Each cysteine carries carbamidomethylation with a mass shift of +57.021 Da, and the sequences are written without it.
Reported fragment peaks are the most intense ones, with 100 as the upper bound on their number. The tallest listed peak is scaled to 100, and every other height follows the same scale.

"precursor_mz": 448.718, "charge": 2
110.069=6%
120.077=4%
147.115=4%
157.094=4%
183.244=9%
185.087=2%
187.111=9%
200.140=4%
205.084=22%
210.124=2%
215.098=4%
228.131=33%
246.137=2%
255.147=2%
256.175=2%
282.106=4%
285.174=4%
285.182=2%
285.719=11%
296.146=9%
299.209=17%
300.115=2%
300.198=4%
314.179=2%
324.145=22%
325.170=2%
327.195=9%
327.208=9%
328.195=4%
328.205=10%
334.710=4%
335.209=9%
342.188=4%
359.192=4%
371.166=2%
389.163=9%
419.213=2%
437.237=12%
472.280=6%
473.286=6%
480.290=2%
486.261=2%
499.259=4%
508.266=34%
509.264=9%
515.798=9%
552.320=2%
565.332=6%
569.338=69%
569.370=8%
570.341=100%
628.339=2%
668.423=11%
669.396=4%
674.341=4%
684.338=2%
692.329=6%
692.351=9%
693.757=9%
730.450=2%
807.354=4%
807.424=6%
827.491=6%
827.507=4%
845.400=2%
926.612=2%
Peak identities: 110.069 = H immonium | 205.084 = y2 | 282.106 = internal PSD-H2O | 296.146 = a2 | 300.115 = internal PSD | 324.145 = b2 | 371.166 = y4-H2O | 389.163 = y4 | 419.213 = b3-H2O | 437.237 = b3 | 508.266 = b4 | 509.264 = b4 isotope | 674.341 = b6-H2O | 692.351 = b6 | 807.354 = b7
Candidates, best first:
1. HWIAPSDA, probability 0.99
Molecular formula: C41H57N11O12
Monoisotopic mass: 895.4188 Da
Share of listed intensity explained: 25%
Bond coverage: 5 of 7
Precursor neutral mass: 895.421 Da
Residues whose order the peaks leave open: H1-W2, P5-S6

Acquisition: The sample analysed here came from Vitis vinifera. Conditions of this sample: material: leaf apoplastic fluid; extract: apoplastic proteins, methanol/ammonium acetate precipitated, in-gel trypsin digest. The digesting enzyme was trypsin. Data acquired on TripleTOF 6600.